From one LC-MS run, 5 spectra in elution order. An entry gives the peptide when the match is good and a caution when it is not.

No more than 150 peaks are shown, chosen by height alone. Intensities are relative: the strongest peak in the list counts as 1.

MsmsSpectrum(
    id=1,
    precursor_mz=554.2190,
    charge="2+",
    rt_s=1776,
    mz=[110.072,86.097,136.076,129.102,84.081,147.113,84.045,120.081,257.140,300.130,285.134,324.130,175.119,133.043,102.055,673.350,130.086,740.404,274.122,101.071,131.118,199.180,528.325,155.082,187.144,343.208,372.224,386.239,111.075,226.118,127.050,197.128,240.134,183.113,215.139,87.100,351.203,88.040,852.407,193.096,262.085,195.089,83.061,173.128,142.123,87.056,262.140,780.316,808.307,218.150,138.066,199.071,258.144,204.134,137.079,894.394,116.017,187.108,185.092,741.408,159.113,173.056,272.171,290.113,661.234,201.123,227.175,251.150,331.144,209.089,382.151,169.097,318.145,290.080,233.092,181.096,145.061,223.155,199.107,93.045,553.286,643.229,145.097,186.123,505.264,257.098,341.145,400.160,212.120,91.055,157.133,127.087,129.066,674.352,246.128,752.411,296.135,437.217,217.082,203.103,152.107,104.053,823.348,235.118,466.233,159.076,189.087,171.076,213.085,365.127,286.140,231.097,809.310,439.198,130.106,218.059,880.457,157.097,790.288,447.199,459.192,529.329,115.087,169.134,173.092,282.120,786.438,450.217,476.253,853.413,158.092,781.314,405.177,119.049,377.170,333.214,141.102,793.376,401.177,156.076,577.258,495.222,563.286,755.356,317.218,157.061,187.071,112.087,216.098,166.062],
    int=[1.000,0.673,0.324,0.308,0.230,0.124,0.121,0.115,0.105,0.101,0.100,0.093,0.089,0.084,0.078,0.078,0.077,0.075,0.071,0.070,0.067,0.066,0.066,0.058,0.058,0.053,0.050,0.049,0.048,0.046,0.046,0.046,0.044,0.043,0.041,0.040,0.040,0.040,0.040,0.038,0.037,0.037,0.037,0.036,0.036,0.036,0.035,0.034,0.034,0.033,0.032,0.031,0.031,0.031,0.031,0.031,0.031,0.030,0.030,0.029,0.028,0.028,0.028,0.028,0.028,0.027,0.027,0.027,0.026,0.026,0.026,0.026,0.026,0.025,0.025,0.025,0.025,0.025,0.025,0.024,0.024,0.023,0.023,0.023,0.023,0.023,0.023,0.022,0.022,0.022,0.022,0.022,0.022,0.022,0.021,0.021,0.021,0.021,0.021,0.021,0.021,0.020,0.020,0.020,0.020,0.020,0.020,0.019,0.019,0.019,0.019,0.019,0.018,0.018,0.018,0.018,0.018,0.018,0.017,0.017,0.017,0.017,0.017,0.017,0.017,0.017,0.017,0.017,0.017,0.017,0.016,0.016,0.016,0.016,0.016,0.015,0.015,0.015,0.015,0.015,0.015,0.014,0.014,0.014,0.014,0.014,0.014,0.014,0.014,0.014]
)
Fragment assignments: -
Peptide matches: no confident match

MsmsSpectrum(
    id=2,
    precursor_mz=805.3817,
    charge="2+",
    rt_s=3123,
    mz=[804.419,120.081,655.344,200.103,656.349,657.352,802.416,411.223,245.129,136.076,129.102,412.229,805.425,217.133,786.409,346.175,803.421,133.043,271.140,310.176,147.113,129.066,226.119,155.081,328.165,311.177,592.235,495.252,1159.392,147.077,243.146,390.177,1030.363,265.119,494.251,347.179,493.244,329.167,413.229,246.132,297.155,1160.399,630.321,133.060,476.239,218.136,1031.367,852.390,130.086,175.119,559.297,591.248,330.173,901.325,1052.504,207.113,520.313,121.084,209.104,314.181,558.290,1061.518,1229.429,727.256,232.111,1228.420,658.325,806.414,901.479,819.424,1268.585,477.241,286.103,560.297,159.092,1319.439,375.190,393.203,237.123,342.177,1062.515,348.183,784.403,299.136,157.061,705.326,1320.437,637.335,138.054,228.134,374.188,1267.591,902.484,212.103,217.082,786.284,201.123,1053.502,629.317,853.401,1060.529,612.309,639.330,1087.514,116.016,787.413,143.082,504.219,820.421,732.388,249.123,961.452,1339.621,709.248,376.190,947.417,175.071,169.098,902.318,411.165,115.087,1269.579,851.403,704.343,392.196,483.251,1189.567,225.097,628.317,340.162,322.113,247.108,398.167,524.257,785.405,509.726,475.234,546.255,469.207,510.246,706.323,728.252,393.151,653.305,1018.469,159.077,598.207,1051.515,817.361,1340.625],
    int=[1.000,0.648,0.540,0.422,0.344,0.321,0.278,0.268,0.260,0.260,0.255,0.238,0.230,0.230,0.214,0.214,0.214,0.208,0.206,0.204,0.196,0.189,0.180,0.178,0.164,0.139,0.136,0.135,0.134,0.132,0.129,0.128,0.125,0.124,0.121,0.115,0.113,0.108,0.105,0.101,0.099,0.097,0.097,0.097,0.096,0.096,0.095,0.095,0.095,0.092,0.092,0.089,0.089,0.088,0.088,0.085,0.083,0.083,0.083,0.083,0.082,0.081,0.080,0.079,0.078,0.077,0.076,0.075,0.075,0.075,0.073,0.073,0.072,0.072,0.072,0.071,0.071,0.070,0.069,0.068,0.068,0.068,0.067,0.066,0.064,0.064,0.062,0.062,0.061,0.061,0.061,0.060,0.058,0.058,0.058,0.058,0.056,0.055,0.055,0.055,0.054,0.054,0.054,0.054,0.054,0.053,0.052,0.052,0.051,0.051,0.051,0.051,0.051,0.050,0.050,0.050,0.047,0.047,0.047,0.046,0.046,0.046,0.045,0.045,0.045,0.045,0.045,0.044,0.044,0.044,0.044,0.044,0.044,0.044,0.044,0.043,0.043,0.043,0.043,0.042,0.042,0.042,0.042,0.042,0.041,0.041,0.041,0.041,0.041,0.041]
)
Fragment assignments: 120.081 is imm. F; 121.084 is imm. F 13C; 129.066 is b2; 136.076 is imm. Y; 200.103 is b3; 243.146 is a4; 271.140 is b4; 314.181 is a5; 342.177 is b5; 390.177 is y3; 411.165 is internal SN(+0.98)HA; 592.235 is y5; 705.326 is y6; 706.323 is y6 13C; 852.390 is y7; 853.401 is y7 13C; 1052.504 is y9; 1053.502 is y9 13C; 1268.585 is y11; 1269.579 is y11 13C; 1339.621 is y12; 1340.625 is y12 13C
Peptide matches:
#1 AGAAASESLFISN(+0.98)HAY | 0.65

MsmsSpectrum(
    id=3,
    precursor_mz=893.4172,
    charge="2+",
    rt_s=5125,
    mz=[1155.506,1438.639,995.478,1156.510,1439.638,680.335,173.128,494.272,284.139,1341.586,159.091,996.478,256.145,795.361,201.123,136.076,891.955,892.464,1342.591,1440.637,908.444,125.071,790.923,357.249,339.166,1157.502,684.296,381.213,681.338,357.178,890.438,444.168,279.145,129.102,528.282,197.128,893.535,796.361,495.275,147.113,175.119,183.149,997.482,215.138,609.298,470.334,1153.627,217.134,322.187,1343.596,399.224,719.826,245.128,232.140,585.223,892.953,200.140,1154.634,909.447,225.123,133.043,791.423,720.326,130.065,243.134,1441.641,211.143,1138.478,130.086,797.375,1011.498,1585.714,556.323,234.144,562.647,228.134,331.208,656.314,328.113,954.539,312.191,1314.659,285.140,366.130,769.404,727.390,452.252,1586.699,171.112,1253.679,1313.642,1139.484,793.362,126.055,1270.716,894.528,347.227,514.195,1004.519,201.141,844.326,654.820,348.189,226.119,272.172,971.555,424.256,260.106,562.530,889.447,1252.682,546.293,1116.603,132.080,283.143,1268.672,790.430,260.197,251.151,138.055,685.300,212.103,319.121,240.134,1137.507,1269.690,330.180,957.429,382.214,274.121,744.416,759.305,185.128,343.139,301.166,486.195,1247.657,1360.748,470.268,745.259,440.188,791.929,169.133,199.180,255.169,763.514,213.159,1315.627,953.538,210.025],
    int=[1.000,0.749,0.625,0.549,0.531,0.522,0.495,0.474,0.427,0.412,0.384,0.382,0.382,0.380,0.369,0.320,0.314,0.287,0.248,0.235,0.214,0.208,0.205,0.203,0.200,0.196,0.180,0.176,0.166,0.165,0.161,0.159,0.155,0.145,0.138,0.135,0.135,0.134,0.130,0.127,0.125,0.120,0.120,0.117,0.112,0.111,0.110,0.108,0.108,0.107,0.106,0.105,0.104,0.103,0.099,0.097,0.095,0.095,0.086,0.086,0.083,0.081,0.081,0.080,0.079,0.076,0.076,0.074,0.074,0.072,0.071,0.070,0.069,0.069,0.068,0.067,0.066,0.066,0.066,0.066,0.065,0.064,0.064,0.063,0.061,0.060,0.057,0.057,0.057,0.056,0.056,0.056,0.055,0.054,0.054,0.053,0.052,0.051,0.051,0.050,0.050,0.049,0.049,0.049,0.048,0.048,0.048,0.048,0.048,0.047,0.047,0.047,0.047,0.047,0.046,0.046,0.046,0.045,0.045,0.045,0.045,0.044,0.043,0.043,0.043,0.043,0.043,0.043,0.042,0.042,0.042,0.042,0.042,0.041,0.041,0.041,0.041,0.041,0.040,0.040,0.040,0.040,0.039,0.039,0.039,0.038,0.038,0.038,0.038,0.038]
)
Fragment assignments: 133.043 is imm. C(cam); 136.076 is imm. Y; 159.091 is imm. W; 173.128 is a2; 175.119 is y1; 201.123 is b2; 217.134 is internal FP-CO; 232.140 is y2; 245.128 is internal FP; 256.145 is internal PW-CO; 284.139 is internal PW; 285.140 is internal PW 13C; 330.180 is b3-H2O; 331.208 is y3; 348.189 is b3; 444.168 is internal PWC(+57.02); 494.272 is y4; 495.275 is y4 13C; 609.298 is y5; 680.335 is y6; 681.338 is y6 13C; 719.826 is y12^2+; 720.326 is y12^2+ 13C; 793.362 is y13^2+; 795.361 is y7; 796.361 is y7 13C; 890.438 is y8-H2O; 908.444 is y8; 909.447 is y8 13C; 995.478 is y9; 996.478 is y9 13C; 997.482 is y9 13C2; 1137.507 is y10-H2O; 1138.478 is y10-NH3; 1139.484 is y10-NH3 13C; 1155.506 is y10; 1156.510 is y10 13C; 1341.586 is y11; 1342.591 is y11 13C; 1343.596 is y11 13C2; 1438.639 is y12; 1439.638 is y12 13C; 1440.637 is y12 13C2; 1441.641 is y12 13C3; 1585.714 is y13
Peptide matches:
#1 SIFPWC(+57.02)SLDADYVGR | 0.99
Elemental formula: C81H116N20O24S

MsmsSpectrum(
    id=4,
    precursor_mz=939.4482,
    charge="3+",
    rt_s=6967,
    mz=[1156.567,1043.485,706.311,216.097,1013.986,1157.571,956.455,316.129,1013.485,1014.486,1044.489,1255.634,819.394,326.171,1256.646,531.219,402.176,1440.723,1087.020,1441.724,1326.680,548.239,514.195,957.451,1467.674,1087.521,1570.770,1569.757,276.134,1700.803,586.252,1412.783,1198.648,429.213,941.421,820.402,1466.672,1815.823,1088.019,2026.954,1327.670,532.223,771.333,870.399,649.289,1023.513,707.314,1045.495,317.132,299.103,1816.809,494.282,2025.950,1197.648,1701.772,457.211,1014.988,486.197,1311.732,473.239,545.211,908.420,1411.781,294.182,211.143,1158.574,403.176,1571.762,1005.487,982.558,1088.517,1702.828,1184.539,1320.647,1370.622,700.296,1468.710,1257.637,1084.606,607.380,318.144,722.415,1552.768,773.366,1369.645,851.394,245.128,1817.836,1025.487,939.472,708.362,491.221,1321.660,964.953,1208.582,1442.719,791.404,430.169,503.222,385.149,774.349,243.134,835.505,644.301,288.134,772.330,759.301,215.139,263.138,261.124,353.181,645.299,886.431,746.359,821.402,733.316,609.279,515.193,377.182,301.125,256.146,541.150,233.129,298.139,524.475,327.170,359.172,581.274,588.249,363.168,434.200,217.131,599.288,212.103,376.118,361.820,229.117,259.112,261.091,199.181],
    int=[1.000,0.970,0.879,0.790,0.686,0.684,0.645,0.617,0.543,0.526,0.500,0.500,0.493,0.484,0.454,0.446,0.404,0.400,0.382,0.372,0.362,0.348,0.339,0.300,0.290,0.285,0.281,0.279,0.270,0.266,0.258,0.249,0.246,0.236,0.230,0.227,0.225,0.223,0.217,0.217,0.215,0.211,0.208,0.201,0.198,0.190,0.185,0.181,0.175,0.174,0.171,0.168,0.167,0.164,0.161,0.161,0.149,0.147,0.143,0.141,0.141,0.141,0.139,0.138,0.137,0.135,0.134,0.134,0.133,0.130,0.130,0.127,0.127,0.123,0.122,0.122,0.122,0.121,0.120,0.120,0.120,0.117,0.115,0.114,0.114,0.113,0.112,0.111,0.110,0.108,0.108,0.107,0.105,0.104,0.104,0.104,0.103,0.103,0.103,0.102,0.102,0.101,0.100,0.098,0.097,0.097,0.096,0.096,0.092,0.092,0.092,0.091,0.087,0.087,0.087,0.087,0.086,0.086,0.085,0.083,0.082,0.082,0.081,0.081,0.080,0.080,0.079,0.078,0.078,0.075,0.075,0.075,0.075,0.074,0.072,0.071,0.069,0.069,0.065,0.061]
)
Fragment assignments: 211.143 is internal PL; 215.139 is internal EI-CO; 216.097 is b2; 217.131 is internal FP-CO; 229.117 is internal LD; 243.134 is internal EI; 245.128 is internal FP; 261.091 is internal ME; 288.134 is internal WE-CO; 316.129 is internal WE; 317.132 is internal WE 13C; 326.171 is internal PLD; 359.172 is y3-H2O; 376.118 is internal DME; 377.182 is y3; 385.149 is b3-NH3; 402.176 is b3; 403.176 is b3 13C; 429.213 is internal WEI; 430.169 is internal NWE; 434.200 is y4; 457.211 is internal PLDM; 473.239 is internal FPLD; 491.221 is y5; 503.222 is a4; 514.195 is b4-NH3; 531.219 is b4; 532.223 is b4 13C; 548.239 is y6; 586.252 is internal PLDME; 644.301 is b5; 649.289 is y7; 700.296 is internal PLDMEN; 706.311 is y8; 707.314 is y8 13C; 773.366 is b6-H2O; 774.349 is b6-NH3; 819.394 is y9; 820.402 is y9 13C; 821.402 is y9 13C2; 908.420 is y18^2+; 956.455 is y10; 957.451 is y10 13C; 964.953 is y19^2+; 1013.485 is y20^2+; 1013.986 is y20^2+ 13C; 1014.486 is y20^2+ 13C2; 1014.988 is y20^2+ 13C3; 1025.487 is y11-H2O; 1043.485 is y11; 1044.489 is y11 13C; 1045.495 is y11 13C2; 1087.020 is y21^2+; 1087.521 is y21^2+ 13C; 1088.019 is y21^2+ 13C2; 1088.517 is y21^2+ 13C3; 1156.567 is y12; 1157.571 is y12 13C; 1158.574 is y12 13C2; 1255.634 is y13; 1256.646 is y13 13C; 1326.680 is y14; 1440.723 is y15; 1441.724 is y15 13C; 1442.719 is y15 13C2; 1569.757 is y16; 1570.770 is y16 13C; 1571.762 is y16 13C2; 1700.803 is y17; 1815.823 is y18; 2025.950 is y20; 2026.954 is y20 13C
Peptide matches:
#1 TNWEIFPLDMENAVLSHLGTGGGSDR | 0.99
Elemental formula: C122H186N34O41S

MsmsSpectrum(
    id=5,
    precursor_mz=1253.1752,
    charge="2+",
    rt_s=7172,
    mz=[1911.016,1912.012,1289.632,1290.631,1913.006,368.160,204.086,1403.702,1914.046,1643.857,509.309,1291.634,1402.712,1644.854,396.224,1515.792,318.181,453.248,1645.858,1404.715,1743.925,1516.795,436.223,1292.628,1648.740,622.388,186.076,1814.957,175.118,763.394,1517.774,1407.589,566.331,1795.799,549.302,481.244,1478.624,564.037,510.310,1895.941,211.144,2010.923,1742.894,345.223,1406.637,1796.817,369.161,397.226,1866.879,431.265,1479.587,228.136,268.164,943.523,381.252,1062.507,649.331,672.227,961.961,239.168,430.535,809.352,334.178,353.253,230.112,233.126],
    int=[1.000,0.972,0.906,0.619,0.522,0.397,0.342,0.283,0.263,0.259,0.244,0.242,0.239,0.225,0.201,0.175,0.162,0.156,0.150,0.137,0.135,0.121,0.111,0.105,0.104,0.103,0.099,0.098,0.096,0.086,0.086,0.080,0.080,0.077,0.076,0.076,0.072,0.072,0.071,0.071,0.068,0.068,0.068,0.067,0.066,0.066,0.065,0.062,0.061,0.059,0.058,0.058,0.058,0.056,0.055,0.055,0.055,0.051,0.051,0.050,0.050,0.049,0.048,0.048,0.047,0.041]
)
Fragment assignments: 175.118 is y1; 211.144 is internal LP; 228.136 is internal VQ; 268.164 is internal PAV; 318.181 is internal GFL; 345.223 is y3; 368.160 is b3; 369.161 is b3 13C; 381.252 is internal LPAV; 396.224 is internal PAVQ; 397.226 is internal PAVQ 13C; 431.265 is internal GFLL; 453.248 is a4; 481.244 is b4; 509.309 is internal PAVQI; 510.310 is internal PAVQI 13C; 622.388 is internal PAVQII; 763.394 is y6; 1289.632 is y11; 1290.631 is y11 13C; 1291.634 is y11 13C2; 1292.628 is y11 13C3; 1402.712 is y12; 1515.792 is y13; 1516.795 is y13 13C; 1643.857 is y14; 1644.854 is y14 13C; 1645.858 is y14 13C2; 1911.016 is y17; 1912.012 is y17 13C; 1913.006 is y17 13C2
Peptide matches:
#1 YGFLLPAVQIIPTAQETWMAVR as its M+1 isotope | 0.99
Elemental formula: C118H182N28O30S
Protein match: Carboxypeptidase A1 (JEQ12_015716, A0A6P7E1T2)

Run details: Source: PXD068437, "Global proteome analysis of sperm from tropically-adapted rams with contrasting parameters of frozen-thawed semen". This one is from Ovis aries. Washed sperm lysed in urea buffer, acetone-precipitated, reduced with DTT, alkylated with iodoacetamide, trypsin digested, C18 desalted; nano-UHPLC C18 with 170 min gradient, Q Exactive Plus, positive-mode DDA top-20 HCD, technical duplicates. Experimental condition: strain: hair sheep. Protease: trypsin. MS/MS acquired on Q Exactive Plus.